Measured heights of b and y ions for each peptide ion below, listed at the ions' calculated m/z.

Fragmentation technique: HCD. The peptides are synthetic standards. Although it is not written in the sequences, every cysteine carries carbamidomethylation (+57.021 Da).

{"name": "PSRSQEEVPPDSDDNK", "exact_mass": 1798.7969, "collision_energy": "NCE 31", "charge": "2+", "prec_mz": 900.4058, "MZ": [261.156, 376.183, 578.242, 790.321, 814.369, 887.374, 913.437, 986.443, 1010.490, 1222.570, 1424.629, 1539.656], "i": [23, 5, 17, 9, 27, 93, 100, 3, 3, 11, 4, 10], "ion": ["y2", "y3", "y5", "y7", "b7", "y8", "b8", "y9", "b9", "b11", "b13", "b14"]}

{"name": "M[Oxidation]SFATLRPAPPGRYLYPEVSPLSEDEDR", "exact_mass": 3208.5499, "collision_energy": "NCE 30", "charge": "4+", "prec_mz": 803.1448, "MZ": [175.119, 235.075, 290.146, 382.143, 412.210, 419.188, 453.180, 480.717, 496.255, 524.233, 534.215, 613.319, 663.258, 686.815, 688.684, 740.359, 750.290, 837.943, 848.422, 863.374, 886.117, 919.475, 919.800, 920.466, 943.479, 960.427, 991.503, 992.501, 1021.512, 1032.522, 1047.459, 1061.508, 1082.056, 1110.034, 1125.572, 1145.553, 1146.527, 1185.609, 1194.079, 1242.630, 1372.623], "i": [40, 36, 22, 18, 3, 28, 3, 51, 4, 16, 20, 4, 22, 4, 3, 3, 100, 10, 5, 41, 11, 18, 27, 38, 68, 94, 11, 78, 42, 56, 39, 13, 10, 10, 19, 3, 13, 3, 16, 3, 9], "ion": ["y1", "b2", "y2", "b3", "b7++", "y3", "b4", "y8++", "b9++", "y9++", "y4", "b16+++", "y5", "y12++", "b18+++", "y19+++", "y6", "b15++", "y22+++", "y7", "y23+++", "b16++", "y24+++", "b8", "y25+++", "y8", "b9", "y26+++", "y27+++", "b18++", "y9", "y18++", "b19++", "y19++", "b20++", "y20++", "y10", "b11", "y21++", "b12", "y12"]}

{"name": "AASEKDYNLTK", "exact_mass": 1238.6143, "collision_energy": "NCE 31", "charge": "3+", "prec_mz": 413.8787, "MZ": [143.081, 147.113, 248.160, 361.245, 441.240, 475.287, 549.277, 584.796, 602.278, 638.351, 753.378, 881.473, 1010.515], "i": [54, 100, 100, 23, 46, 16, 66, 36, 3, 38, 85, 55, 3], "ion": ["b2", "y1", "y2", "y3", "y7++", "y4", "y9++", "y10++", "b6", "y5", "y6", "y7", "y8"]}